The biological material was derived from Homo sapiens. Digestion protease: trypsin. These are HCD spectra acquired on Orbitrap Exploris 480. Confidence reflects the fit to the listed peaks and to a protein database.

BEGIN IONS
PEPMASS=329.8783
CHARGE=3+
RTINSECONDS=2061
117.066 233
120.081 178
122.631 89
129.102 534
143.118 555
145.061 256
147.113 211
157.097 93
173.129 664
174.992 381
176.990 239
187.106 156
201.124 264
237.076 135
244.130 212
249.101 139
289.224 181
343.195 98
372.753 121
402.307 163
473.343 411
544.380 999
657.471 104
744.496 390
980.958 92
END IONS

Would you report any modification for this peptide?
Yes, specifically methylation on K9.

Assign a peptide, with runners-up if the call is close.
SGVSLAALK[Methyl]K
Probability: 90%

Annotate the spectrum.
- y_1, 147.113
- y_2, 289.224
- y_3, 402.307
- y_4, 473.343
- y_5, 544.380
- y_6, 657.471
- y_7, 744.496
- y_7^2+, 372.753
- b_2, 145.061
- b_3, 244.130
- y_1-18, 129.102
- a_2, 117.066
- internal GV, 157.097
- internal SL-28, 173.129
- internal VS, 187.106
- internal SL, 201.124
- internal SLAA, 343.195

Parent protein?
Histone H1.4 (H1-4, P10412), residues 55 to 64; it is shared, with other genes numbering 2.

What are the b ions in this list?
b2 and b3.